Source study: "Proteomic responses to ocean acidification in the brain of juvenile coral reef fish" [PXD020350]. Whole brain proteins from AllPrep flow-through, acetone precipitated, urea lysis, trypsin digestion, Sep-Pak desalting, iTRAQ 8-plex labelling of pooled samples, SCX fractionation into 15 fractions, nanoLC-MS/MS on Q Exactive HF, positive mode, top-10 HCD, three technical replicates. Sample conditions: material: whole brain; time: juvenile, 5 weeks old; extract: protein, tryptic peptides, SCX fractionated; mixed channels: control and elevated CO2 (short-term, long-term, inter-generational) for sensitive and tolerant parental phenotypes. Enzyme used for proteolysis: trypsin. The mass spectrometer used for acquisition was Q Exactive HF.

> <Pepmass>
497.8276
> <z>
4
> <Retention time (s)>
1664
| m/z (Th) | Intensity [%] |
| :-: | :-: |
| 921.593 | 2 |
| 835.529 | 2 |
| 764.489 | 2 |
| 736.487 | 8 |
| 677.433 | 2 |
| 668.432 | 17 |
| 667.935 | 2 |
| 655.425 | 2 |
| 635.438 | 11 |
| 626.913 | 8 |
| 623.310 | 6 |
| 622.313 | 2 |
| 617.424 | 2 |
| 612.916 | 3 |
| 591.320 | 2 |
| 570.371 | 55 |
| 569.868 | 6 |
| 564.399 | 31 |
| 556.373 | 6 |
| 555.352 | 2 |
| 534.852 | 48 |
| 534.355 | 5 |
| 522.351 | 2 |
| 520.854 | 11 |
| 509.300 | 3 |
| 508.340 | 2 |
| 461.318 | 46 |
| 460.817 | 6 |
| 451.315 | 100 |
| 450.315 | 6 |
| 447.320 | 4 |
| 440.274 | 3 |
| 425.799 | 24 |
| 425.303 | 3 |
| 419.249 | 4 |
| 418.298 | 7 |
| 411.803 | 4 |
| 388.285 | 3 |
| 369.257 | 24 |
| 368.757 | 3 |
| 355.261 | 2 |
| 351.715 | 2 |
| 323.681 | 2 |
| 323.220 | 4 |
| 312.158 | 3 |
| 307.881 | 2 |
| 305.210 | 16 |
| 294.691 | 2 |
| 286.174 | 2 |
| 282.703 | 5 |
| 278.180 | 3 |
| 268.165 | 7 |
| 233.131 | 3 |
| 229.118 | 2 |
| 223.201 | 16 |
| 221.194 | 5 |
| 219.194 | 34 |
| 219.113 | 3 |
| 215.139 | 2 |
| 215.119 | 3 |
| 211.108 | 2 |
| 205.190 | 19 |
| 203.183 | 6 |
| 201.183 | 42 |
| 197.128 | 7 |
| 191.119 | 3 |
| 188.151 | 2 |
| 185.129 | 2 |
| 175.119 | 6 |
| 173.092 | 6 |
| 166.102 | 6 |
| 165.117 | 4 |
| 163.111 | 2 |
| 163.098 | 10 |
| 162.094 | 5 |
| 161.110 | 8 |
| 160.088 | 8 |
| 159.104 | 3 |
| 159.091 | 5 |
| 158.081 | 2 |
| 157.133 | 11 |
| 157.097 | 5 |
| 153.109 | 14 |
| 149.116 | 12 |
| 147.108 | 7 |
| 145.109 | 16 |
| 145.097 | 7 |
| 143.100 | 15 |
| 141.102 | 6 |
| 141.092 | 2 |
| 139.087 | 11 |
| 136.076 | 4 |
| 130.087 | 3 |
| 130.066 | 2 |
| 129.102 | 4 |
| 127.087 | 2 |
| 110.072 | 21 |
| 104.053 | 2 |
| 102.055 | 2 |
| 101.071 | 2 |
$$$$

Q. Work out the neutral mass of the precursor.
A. 1987.281 Da, found by subtracting 1.00728 from the m/z and multiplying the difference by 4.

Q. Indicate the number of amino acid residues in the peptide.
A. 10 residues.

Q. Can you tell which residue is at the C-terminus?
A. The residue is lysine (K).

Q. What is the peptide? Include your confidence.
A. [+304.2054]-K[+304.2054]IAFAITAIK[+304.2054]
Confidence: 0.90

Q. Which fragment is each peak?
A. {"451.315": "y1 +K[+304.2054]", "564.399": "y2 +I", "282.703": "y2^2", "635.438": "y3 +A", "736.487": "y4 +T", "369.257": "b1^2 +[+304.2054]-K[+304.2054]", "425.799": "b2^2 +I", "461.318": "b3^2 +A", "534.852": "b4^2 +F", "570.371": "b5^2 +A", "626.913": "b6^2 +I", "677.433": "b7^2 +T", "617.424": "y3-H2O", "668.432": "b7-H2O^2", "145.097": "int TA-CO", "157.133": "int IA-CO", "173.092": "int TA", "185.129": "int IA", "191.119": "int AF-CO", "197.128": "int IT-H2O", "215.139": "int IT", "219.113": "int AF", "268.165": "int AIT-H2O", "286.174": "int AIT", "305.210": "cleaved tag"}